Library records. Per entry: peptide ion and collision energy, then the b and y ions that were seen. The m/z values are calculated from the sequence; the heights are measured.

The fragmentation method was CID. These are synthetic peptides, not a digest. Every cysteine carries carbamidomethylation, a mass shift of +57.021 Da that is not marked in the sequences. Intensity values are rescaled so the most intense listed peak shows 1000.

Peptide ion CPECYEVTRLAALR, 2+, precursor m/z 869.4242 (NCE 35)
359.240:53 y3
387.133:158 b3
430.277:79 y4
450.293:26 y8^2+
543.361:132 y5
547.164:53 b4
596.346:79 y10^2+
598.247:53 b9^2+
654.789:53 b10^2+
676.361:1000 y11^2+
690.308:79 b11^2+
699.462:26 y6
710.227:53 b5
725.826:53 b12^2+
740.882:395 y12^2+
782.368:79 b13^2+
789.409:158 y13^2+
800.510:26 y7
839.270:263 b6
899.578:132 y8
938.338:53 b7
1195.487:79 b9
1308.571:53 b10
1379.608:105 b11
1450.645:79 b12
1563.729:290 b13

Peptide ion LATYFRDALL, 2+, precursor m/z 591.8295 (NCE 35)
185.128:30 b2
245.186:80 y2
286.176:60 b3
431.250:80 y4
434.222:40 b7^2+
449.239:40 b4
469.740:120 b8^2+
499.769:290 y8^2+
526.282:1000 b9^2+
535.287:80 y9^2+
587.351:20 y5
734.420:240 y6
752.409:70 b6
867.436:60 b7
897.483:140 y7
938.473:370 b8
998.531:260 y8
1051.557:240 b9
1069.568:20 y9

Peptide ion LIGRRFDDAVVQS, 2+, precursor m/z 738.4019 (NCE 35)
234.108:20 y2
333.177:30 y3
372.237:20 b6^2+
429.751:520 b7^2+
440.298:20 b4
487.264:1000 b8^2+
503.282:50 y5
518.757:30 y9^2+
522.783:110 b9^2+
572.317:270 b10^2+
596.399:50 b5
596.807:30 y10^2+
618.309:30 y6
621.851:250 b11^2+
625.318:60 y11^2+
681.860:40 y12^2+
685.881:420 b12^2+
858.494:300 b7
973.521:250 b8
1036.506:20 y9
1242.695:10 b11

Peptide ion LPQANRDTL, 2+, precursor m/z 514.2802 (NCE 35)
211.144:30 b2
233.150:20 y2
339.203:20 b3
348.177:20 y3
398.209:80 b7^2+
409.212:50 y7^2+
410.240:20 b4
448.733:170 b8^2+
457.738:1000 y8^2+
618.321:60 y5
680.384:10 b6
689.358:130 y6
795.411:20 b7
817.416:130 y7
896.458:20 b8
914.469:30 y8

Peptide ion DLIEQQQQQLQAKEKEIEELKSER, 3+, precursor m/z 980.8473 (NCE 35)
342.202:40 b3
391.194:80 y3
471.245:30 b4
502.275:10 y8^2+
519.289:70 y4
566.796:20 y9^2+
599.304:30 b5
630.843:110 y10^2+
632.373:140 y5
695.365:90 y11^2+
727.362:60 b6
759.412:160 y12^2+
761.415:160 y6
776.410:30 b13^2+
794.931:180 y13^2+
840.931:20 b14^2+
855.421:250 b7
858.960:130 y14^2+
890.458:240 y7
904.979:590 b15^2+
915.502:290 y15^2+
969.500:80 b16^2+
983.479:20 b8
1003.542:220 y8
1026.042:40 b17^2+
1043.561:310 y17^2+
1090.563:120 b18^2+
1107.590:460 y18^2+
1111.538:40 b9
1132.584:220 y9
1155.085:120 b19^2+
1171.619:500 y19^2+
1211.627:50 b20^2+
1224.622:70 b10
1235.648:460 y20^2+
1260.679:110 y10
1275.674:110 b21^2+
1300.170:1000 y21^2+
1319.190:10 b22^2+
1352.680:30 b11
1356.712:160 y22^2+
1383.711:140 b23^2+
1389.722:80 y11
1423.718:40 b12
1517.817:30 y12
1588.854:30 y13
1680.855:30 b14

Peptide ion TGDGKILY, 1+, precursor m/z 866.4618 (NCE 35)
331.125:20 b4
459.220:190 b5
536.344:20 y4
572.304:500 b6
593.366:80 y5
685.388:1000 b7
708.393:20 y6

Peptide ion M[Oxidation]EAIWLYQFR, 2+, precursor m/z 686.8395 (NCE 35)
277.085:140 b2
322.187:70 y2
348.122:350 b3
450.246:190 y3
461.206:330 b4
613.309:430 y4
647.286:160 b5
726.393:320 y5
760.370:200 b6
912.473:1000 y6
923.433:110 b7
1025.557:290 y7
1051.492:80 b8
1096.594:160 y8
1198.560:40 b9

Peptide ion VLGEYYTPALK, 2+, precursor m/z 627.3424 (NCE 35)
213.160:190 b2
260.197:10 y2
270.181:60 b3
331.234:10 y3
399.224:180 b4
428.287:310 y4
521.266:60 y9^2+
529.334:250 y5
562.287:170 b5
577.808:130 y10^2+
692.398:540 y6
725.350:110 b6
826.398:80 b7
855.461:650 y7
984.504:80 y8
994.488:20 b9
1041.525:1000 y9
1107.572:50 b10
1154.609:20 y10

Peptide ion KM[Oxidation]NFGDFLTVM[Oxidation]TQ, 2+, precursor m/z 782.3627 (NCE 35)
248.124:70 y2
276.138:20 b2
390.181:20 b3
395.159:320 y3
494.228:100 y4
537.249:60 b4
585.287:10 b10^2+
594.270:40 b5
595.276:260 y5
658.804:150 b11^2+
708.360:190 y6
709.297:640 b6
855.428:140 y7
856.366:280 b7
969.450:830 b8
970.455:270 y8
1027.476:70 y9
1070.498:350 b9
1169.566:1000 b10
1174.545:30 y10
1288.588:30 y11
1316.601:340 b11
1417.649:80 b12

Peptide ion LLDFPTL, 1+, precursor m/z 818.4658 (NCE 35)
233.150:20 y2
330.202:1000 y3
342.202:160 b3
477.271:230 y4
489.271:260 b4
586.324:140 b5
592.298:140 y5
687.371:230 b6
705.382:50 y6

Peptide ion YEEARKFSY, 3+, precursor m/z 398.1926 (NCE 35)
182.081:80 y1
269.113:20 y2
293.113:130 b2
386.211:350 y6^2+
389.198:130 b6^2+
422.156:30 b3
450.732:510 y7^2+
462.732:10 b7^2+
493.193:20 b4
506.248:360 b8^2+
515.254:1000 y8^2+

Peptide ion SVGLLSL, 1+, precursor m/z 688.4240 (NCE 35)
219.134:20 y2
244.129:80 b3
332.218:60 y3
357.213:210 b4
445.302:30 y4
470.297:1000 b5
502.324:230 y5
557.329:550 b6
601.392:40 y6

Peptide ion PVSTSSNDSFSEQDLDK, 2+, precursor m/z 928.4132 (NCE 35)
284.160:83 b3
375.224:271 y3
385.208:62 b4
472.240:62 b5
490.251:333 y4
491.230:42 y8^2+
559.272:21 b6
592.259:83 y10^2+
618.309:375 y5
649.281:21 y11^2+
673.315:104 b7
736.313:104 y13^2+
747.352:208 y6
788.342:479 b8
830.353:312 y15^2+
834.384:812 y7
875.374:167 b9
879.887:188 y16^2+
981.452:354 y8
1022.443:167 b10
1068.484:1000 y9
1109.475:125 b11
1183.511:292 y10
1238.517:250 b12
1297.554:312 y11
1366.576:104 b13
1384.586:479 y12
1471.618:375 y13
1481.603:354 b14
1572.666:146 y14
1594.687:208 b15
1659.698:562 y15
1709.714:250 b16